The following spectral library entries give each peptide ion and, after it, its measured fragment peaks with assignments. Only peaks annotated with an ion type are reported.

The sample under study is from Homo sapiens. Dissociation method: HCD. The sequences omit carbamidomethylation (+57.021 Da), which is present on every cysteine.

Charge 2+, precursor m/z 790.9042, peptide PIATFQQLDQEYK
101.071 0.142 [imm(Q)]
102.055 0.026 [imm(E)]
120.081 0.059 [imm(F)]
129.102 0.095 [y1-H2O]
130.086 0.058 [y1-NH3]
136.076 0.099 [imm(Y)]
147.113 0.164 [y1]
183.149 1.000 [a2]
185.128 0.031 [int IA]
211.144 0.498 [b2]
230.113 0.023 [int QE-CO]
240.098 0.018 [int QE-H2O]
242.151 0.028 [int QL]
257.124 0.022 [int QQ]
258.109 0.055 [int QE]
282.181 0.332 [b3]
310.176 0.143 [y2]
365.218 0.108 [b4-H2O]
373.135 0.020 [int DQE]
383.230 0.102 [b4]
502.303 0.026 [a5]
512.287 0.026 [b5-H2O]
530.302 0.038 [b5]
567.278 0.069 [y4]
658.355 0.032 [b6]
682.307 0.106 [y5]
742.381 0.022 [y12 2+]
781.894 0.077 [prec-H2O 2+]
782.400 0.116 [prec-H2O 2+ isotope]
786.417 0.029 [b7]
795.388 0.100 [y6]
906.425 0.027 [y7-NH3]
923.447 0.140 [y7]
1034.479 0.057 [y8-NH3]
1051.505 0.136 [y8]
1198.576 0.240 [y9]
1299.624 0.201 [y10]
1370.661 0.425 [y11]
1483.734 0.056 [y12]
Confidence: confident, 98%

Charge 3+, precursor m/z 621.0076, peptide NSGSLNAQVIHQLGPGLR
101.072 0.117 [imm(Q)]
174.087 0.774 [a2]
202.083 0.840 [b2]
259.104 0.168 [b3]
325.188 0.452 [int LGPG]
346.137 0.100 [b4]
439.255 0.100 [y8 2+]
499.300 0.448 [y5]
545.334 0.144 [y10 2+]
600.848 0.097 [y11-NH3 2+]
609.361 0.354 [y11 2+]
612.385 0.154 [y6]
615.004 0.170 [prec-H2O 3+]
644.880 0.397 [y12 2+]
701.897 1.000 [y13 2+]
740.442 0.157 [y7]
758.442 0.588 [y14 2+]
801.957 0.366 [y15 2+]
830.469 0.975 [y16 2+]
873.989 0.337 [y17 2+]
877.503 0.412 [y8]
990.588 0.168 [y9]
991.589 0.181 [y9 isotope]
Confidence: confident, 99%

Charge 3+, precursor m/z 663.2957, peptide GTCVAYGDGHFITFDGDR
110.072 0.362 [imm(H)]
120.081 0.494 [imm(F)]
131.082 0.180 [a2]
133.043 0.663 [imm(C(cam))]
136.076 0.828 [imm(Y)]
141.066 0.145 [b2-H2O]
158.092 0.173 [y1-NH3]
159.076 0.175 [b2]
175.119 0.438 [y1]
195.088 0.174 [int GH]
207.113 0.123 [int AY-CO]
232.112 0.482 [int CV-CO]
235.108 0.146 [int AY]
260.106 0.212 [int CV]
301.097 0.544 [b3-H2O]
319.107 0.331 [b3]
331.144 0.164 [int CVA]
347.168 0.677 [y3]
367.135 0.054 [int GDGH]
462.194 0.075 [y4]
554.265 0.160 [y9 2+]
582.775 0.176 [y10 2+]
609.260 0.214 [y5]
668.799 0.430 [y12 2+]
710.310 0.853 [y6]
750.330 0.640 [y13 2+]
776.845 0.063 [y14-H2O 2+]
785.850 0.878 [y14 2+]
823.395 0.744 [y7]
835.380 0.236 [y15 2+]
970.462 1.000 [y8]
1107.525 0.064 [y9]
1164.541 0.207 [y10]
1336.585 0.184 [y12]
Confidence: confident, 99%

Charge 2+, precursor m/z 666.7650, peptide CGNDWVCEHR
110.072 0.276 [imm(H)]
112.087 0.037 [imm(R-NH3)]
133.043 0.282 [a1]
159.092 0.157 [imm(W)]
175.119 0.537 [y1]
190.065 0.053 [a2]
218.060 0.256 [b2]
287.098 0.032 [int GND]
294.168 0.031 [y2-H2O]
312.178 0.368 [y2]
315.076 0.045 [b3-NH3]
332.102 0.191 [b3]
429.118 0.038 [b4-H2O]
430.104 0.145 [b4-NH3]
441.221 0.207 [y3]
447.130 0.321 [b4]
549.723 0.028 [y8-NH3 2+]
584.225 0.038 [y4-NH3]
586.751 0.053 [y9 2+]
601.252 1.000 [y4]
616.182 0.079 [b5-NH3]
657.758 0.087 [prec-H2O 2+]
658.253 0.232 [prec-NH3 2+]
683.294 0.031 [y5-NH3]
700.320 0.837 [y5]
715.247 0.029 [b6-NH3]
886.397 0.702 [y6]
1001.426 0.348 [y7]
1098.441 0.036 [y8-NH3]
1115.464 0.200 [y8]
1172.489 0.126 [y9]
Confidence: confident, 99%